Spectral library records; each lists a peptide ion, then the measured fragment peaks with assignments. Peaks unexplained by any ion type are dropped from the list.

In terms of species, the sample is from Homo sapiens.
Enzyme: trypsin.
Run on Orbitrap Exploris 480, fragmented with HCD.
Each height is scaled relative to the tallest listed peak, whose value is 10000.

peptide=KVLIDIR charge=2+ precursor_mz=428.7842
[175.119:3116] (y1), [228.170:612] (b2), [288.203:10000] (y2),
[403.229:966] (y3), [516.313:1163] (y4), [569.364:648] (b5),
[612.375:218] (y5-NH3), [629.398:7349] (y5), [728.467:4739] (y6)
P(correct): 0.99

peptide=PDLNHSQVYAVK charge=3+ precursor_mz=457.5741
[129.102:7222] (y1-H2O), [130.086:8340] (y1-NH3), [136.076:7710] (immonium Y),
[147.113:10000] (y1), [185.092:2002] (a2), [213.087:2301] (b2),
[235.108:1481] (int(YA)), [246.181:2069] (y2), [263.139:1272] (int(VY)),
[317.218:1599] (y3), [387.679:1131] (b7-H2O^2), [396.685:3469] (b7^2),
[440.214:1371] (b4), [446.220:1903] (b8^2), [480.282:1575] (y4),
[514.764:944] (y9-NH3^2), [571.308:811] (y10-NH3^2), [579.349:1250] (y5),
[628.820:964] (y11-NH3^2), [637.333:2905] (y11^2), [707.412:670] (y6),
[792.365:1907] (b7), [873.421:720] (b8-H2O), [891.430:3130] (b8),
[931.498:485] (y8), [1125.539:753] (b10)
P(correct): 0.99

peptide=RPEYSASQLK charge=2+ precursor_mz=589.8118
[129.102:5636] (y1-H2O), [130.086:4491] (y1-NH3), [136.076:498] (immonium Y),
[147.113:6064] (y1), [198.087:437] (int(SQ-H2O)), [216.098:768] (int(SQ)),
[227.103:261] (int(PE)), [242.187:580] (y2-H2O), [254.161:1061] (b2),
[260.197:3562] (y2), [343.667:990] (b6-H2O^2), [371.230:662] (y3-NH3),
[383.205:686] (b3), [387.183:1627] (b7-H2O^2), [396.188:1077] (b7^2),
[451.211:554] (b8-H2O^2), [460.219:493] (b8^2), [475.288:580] (y4),
[580.808:1440] (parent-H2O^2), [581.301:2565] (parent-NH3^2), [615.290:626] (b5-H2O),
[633.299:1247] (b5), [633.359:305] (y6), [676.342:626] (a6),
[686.328:236] (b6-H2O), [687.313:301] (b6-NH3), [704.336:3657] (b6),
[773.358:2437] (b7-H2O), [791.368:4661] (b7), [891.433:3510] (a8),
[901.417:623] (b8-H2O), [902.404:536] (b8-NH3), [919.427:10000] (b8),
[1004.516:4730] (a9), [1022.515:885] (y9), [1032.512:3541] (b9)
P(correct): 0.99

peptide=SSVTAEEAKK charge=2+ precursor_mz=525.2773
[129.102:10000] (y1-H2O), [130.086:2651] (y1-NH3), [147.113:4736] (y1),
[175.071:2571] (b2), [200.139:1759] (int(AK)), [256.129:2338] (b3-H2O),
[275.208:2018] (y2), [312.119:2075] (int(AEE-H2O)), [330.130:1142] (int(AEE)),
[346.245:2250] (y3), [388.712:801] (y7^2), [431.177:469] (int(TAEE)),
[438.245:1005] (y8^2), [457.277:1259] (y4-H2O), [475.288:1956] (y4),
[481.762:431] (y9^2), [586.321:1338] (y5-H2O), [604.331:2688] (y5),
[675.368:4385] (y6), [758.411:545] (y7-H2O), [776.415:8662] (y7),
[857.468:136] (y8-H2O), [875.484:2191] (y8), [962.517:234] (y9)
P(correct): 0.99

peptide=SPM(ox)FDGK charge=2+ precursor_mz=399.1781
[129.102:5786] (y1-H2O), [130.086:2052] (y1-NH3), [147.113:2319] (y1),
[157.097:4875] (a2), [185.092:2202] (b2), [204.134:8813] (y2),
[245.095:1879] (int(PM(ox))), [319.161:1617] (y3), [323.663:5063] (y6-CH4SO^2),
[355.663:10000] (y6^2), [410.140:632] (int(M(ox)FD)), [448.219:385] (y4-H2O),
[466.230:3032] (y4), [507.191:2988] (int(PM(ox)FD)), [549.267:4441] (y5-CH4SO),
[594.222:528] (b5), [613.265:3752] (y5), [646.321:1510] (y6-CH4SO),
[710.319:1120] (y6)
P(correct): 0.99

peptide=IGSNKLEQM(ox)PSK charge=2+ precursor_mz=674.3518
[129.102:6021] (y1-H2O), [130.086:1041] (y1-NH3), [147.113:2327] (y1),
[171.113:2338] (b2), [234.145:1881] (y2), [243.146:1042] (int(NK)),
[258.144:710] (b3), [313.187:964] (y3-H2O), [331.198:7397] (y3),
[354.179:680] (b4-H2O), [372.189:736] (b4), [414.235:1118] (y4-CH4SO),
[443.261:391] (int(SNKL)), [478.233:1136] (y4), [482.270:678] (b5-H2O),
[483.256:728] (b5-NH3), [488.760:654] (y8^2), [500.283:1384] (b5),
[585.809:3088] (y11-CH4SO^2), [595.358:1013] (b6-H2O), [617.809:3777] (y11^2),
[642.352:10000] (parent-CH4SO^2), [735.335:2896] (y6), [742.410:1189] (b7),
[784.421:4470] (y7-CH4SO), [848.418:4453] (y7), [853.444:339] (b8-NH3),
[870.467:942] (b8), [912.516:1572] (y8-CH4SO), [953.506:1149] (b9-CH4SO),
[976.514:939] (y8), [1017.503:1144] (b9), [1026.559:479] (y9-CH4SO),
[1090.561:385] (y9), [1113.594:612] (y10-CH4SO), [1170.611:945] (y11-CH4SO),
[1177.594:356] (y10), [1217.575:221] (y11-NH3), [1234.612:502] (y11)
P(correct): 0.99